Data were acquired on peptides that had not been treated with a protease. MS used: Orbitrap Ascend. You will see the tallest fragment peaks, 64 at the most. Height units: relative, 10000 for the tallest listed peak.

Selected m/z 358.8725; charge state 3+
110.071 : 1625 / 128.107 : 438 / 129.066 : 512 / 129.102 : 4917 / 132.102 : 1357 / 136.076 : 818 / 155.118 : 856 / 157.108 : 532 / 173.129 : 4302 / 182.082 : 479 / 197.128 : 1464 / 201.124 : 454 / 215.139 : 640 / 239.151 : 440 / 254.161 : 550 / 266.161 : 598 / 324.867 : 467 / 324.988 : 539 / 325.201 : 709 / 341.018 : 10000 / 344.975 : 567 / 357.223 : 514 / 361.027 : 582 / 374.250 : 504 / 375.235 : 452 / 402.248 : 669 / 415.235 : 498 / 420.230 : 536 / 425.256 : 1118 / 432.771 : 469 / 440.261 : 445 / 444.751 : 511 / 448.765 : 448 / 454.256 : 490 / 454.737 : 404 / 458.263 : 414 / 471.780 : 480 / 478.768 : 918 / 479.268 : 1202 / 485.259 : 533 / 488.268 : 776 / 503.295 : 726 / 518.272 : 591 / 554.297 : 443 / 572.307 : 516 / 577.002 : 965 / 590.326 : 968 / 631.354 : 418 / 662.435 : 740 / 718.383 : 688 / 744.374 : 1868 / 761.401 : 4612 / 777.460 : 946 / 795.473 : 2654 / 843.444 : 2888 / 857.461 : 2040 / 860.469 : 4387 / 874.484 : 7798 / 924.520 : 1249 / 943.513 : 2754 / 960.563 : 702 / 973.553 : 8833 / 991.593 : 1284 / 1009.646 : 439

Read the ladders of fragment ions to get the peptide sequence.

Precursor m/z 358.8725, charge 3+, neutral mass 1073.596 Da.

y-ion ladder, read starting at the C-terminus, from H2O plus a proton (19.018):
y1 132.102: +113.084 = L/I
y3 402.248: +270.146 = tentatively N + R, order unknown
y4 503.295: +101.047 = T
y5 590.326: +87.031 = S
y6 718.383: +128.057 = Q
y7 874.484: +156.101 = R
y8 973.553: +99.069 = V
How far from the last y ion to MH+? 101.05 = T

In the b series, reading runs from the N-terminus and begins at a proton (1.007):
b2 201.124: +200.117 = tentatively L/I + S, or T + V, order unknown
b3 357.223: +156.099 = R
b5 572.307: +215.084 = tentatively N + T, or Q + S, order unknown
b ion 943.513: +371.206 = a stretch of undetermined residues
Step from the last b ion to MH+ less water: 113.08 = L/I

Combined: TVRQST[gap 270.146]L. These steps give only the mass of each gap. Any L could be I.

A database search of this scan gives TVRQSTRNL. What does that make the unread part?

- RN: calculated 270.144, observed 270.146
Its calculated mass is 1073.594 Da, and the precursor gives 1073.596.

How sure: confident
Peak labels: 973.553 y8; 874.484 y7; 173.129 a2; 943.513 b8; 857.461 y7-NH3; 132.102 y1; 590.326 y5; 478.768 y8-NH3++; 503.295 y4; 718.383 y6; 402.248 y3; 572.307 b5; 357.223 b3; 415.235 b7++; 201.124 b2; 554.297 b5-H2O